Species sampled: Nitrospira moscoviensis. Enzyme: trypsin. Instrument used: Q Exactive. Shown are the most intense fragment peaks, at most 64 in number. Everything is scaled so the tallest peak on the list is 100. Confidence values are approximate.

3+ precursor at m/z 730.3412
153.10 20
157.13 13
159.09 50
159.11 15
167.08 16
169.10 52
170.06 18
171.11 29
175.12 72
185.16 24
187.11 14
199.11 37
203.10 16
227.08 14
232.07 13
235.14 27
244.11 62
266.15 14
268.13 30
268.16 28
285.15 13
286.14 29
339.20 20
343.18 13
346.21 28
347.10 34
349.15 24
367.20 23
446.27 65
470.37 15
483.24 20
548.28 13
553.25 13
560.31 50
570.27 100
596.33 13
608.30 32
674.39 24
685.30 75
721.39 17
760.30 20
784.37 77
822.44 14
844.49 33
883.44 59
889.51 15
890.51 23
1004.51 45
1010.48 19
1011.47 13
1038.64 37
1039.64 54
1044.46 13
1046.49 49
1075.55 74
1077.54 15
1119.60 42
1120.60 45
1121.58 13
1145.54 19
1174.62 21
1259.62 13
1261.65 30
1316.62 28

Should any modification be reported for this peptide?
Yes. Reportable: carbamidomethylation on C5.

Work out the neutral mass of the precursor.
It comes to 2188.002 Da, via (m/z − 1.00728) × 3.

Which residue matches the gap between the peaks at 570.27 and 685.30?
Taking the difference yields 115.03, in agreement with aspartate (D), residue mass 115.03.

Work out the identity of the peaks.
159.09: immonium W | 175.12: y1 | 244.11: b2 | 285.15: int(LGN) | 343.18: b3 | 347.10: int(AC[Carbamidomethyl]D) | 483.24: y4 | 553.25: y5-NH3 | 570.27: y5 | 685.30: y6 | 760.30: b7 | 784.37: y7 | 883.44: y8 | 1044.46: b10 | 1046.49: y9 | 1259.62: y11 | 1316.62: y12

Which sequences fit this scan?
#1 WGVAC[Carbamidomethyl]DALGNVYVVDSGNHR (99%)

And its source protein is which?
Putative NHL repeat protein (NITMOv2_1342, A0A0K2G9Z7), residues 367 to 386.

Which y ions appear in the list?
y1, y4, y5, y6, y7, y8, y9, y11 and y12.

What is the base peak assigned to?
For m/z 570.27, the assignment is y5: the last 5 residues (SGNHR), charge 1+.